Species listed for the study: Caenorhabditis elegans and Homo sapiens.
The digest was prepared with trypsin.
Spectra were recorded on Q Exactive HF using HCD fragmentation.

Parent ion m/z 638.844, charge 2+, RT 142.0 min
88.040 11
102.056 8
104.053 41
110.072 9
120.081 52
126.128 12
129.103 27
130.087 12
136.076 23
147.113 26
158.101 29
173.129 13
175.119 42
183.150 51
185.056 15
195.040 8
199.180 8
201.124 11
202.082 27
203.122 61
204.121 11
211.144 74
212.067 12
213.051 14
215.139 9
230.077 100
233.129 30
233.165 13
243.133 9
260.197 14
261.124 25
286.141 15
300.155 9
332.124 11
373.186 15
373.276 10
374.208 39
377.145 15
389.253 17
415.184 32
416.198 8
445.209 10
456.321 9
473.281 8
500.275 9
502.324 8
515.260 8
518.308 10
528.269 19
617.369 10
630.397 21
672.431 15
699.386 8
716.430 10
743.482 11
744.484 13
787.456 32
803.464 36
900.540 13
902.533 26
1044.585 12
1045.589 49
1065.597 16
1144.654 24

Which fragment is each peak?
b2 230.077
imm F 120.081
y7 787.456
DGIE internal 415.184
a2 202.082
y1-H2O 129.103
y1 147.113
IDG internal 286.141
b3 377.145
y6 672.431
y2 260.197
b2-NH3 213.051
y8 900.540
y1-NH3 130.087
b2-H2O 212.067
a1 88.040
GIE internal 300.155
y4 502.324
imm E 102.056

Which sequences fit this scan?
DNFIDGIEILK, 99%

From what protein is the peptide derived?
EF-hand domain-containing protein (CELE_T04F3.4, Q22159, Caenorhabditis elegans), residues 66 to 76.